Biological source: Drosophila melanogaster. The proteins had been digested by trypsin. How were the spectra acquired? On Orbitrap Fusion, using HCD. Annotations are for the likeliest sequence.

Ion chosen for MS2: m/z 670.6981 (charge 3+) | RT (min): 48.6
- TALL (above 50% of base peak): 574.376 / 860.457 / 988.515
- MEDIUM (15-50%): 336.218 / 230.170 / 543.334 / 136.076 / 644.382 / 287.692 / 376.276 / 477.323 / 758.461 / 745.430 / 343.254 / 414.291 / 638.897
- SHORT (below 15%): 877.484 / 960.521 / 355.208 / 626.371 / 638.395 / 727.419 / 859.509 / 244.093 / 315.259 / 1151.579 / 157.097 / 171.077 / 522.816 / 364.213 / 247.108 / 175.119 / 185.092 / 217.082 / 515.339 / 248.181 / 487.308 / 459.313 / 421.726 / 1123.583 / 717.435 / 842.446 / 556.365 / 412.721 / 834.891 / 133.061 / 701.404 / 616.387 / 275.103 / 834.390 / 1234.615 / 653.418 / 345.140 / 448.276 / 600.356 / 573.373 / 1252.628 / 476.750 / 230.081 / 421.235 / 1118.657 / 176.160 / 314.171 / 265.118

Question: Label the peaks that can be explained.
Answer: immonium Y (136.076); int(SP-CO) (157.097); int(SP) (185.092); int(TD) (217.082); cleaved tag (230.170); int(DQ) (244.093); int(YT-H2O) (247.108); int(YT) (265.118); y3²⁺ (287.692); a1 (315.259); y4²⁺ (336.218); b1 (343.254); int(TDQ) (345.140); y1 (376.276); b2 (414.291); y2-H2O (459.313); y2 (477.323); a3 (515.339); b3 (543.334); y3-H2O (556.365); y3 (574.376); a4 (616.387); b4-H2O (626.371); b4 (644.382); y4-H2O (653.418); a5 (717.435); b5-H2O (727.419); b5 (745.430); y5 (758.461); b6-H2O (842.446); y6 (859.509); b6 (860.457); a7 (960.521); b7 (988.515); a8 (1123.583); b8 (1151.579); b9-H2O (1234.615); b9 (1252.628)

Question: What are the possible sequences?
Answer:
#1 (tmt)-LAETTDQYTSPPTK(tmt): 0.99

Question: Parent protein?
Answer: RH49330p (Sccpdh2, Q9VG81), residues 347 to 360.

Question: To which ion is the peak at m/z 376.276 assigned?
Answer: m/z 376.276 is labelled y1, which refers to the last residue (K), charge 1+.